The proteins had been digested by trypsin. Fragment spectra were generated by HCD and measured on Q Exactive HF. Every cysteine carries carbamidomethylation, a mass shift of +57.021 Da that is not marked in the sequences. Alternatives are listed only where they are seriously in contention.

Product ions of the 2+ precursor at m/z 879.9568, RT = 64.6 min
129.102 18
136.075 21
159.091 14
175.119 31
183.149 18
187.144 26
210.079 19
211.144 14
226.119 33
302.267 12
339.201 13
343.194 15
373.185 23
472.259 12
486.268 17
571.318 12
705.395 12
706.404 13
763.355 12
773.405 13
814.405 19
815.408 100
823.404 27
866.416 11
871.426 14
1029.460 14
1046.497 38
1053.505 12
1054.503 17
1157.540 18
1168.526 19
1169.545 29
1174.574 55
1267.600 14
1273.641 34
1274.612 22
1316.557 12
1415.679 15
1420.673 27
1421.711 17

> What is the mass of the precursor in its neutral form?
The expression (m/z − 1.00728) × 2 evaluates to 1757.899 Da.

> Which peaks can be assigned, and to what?
175.119 (y1+); 183.149 (a2+); 211.144 (b2+); 339.201 (b3+); 373.185 (int(PQF)); 486.268 (b4+); 773.405 (y6+); 814.405 (y14-H2O++); 823.404 (y14++); 871.426 (prec-NH3++); 1029.460 (y9-NH3+); 1046.497 (y9+); 1157.540 (y10-NH3+); 1174.574 (y10+); 1273.641 (y11+); 1420.673 (y12+)

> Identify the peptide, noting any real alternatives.
LPQFVQSADLEVQER - 99%

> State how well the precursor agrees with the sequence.
The calculated m/z is 879.9547, so the error is +2.4 ppm.

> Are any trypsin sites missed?
No, none.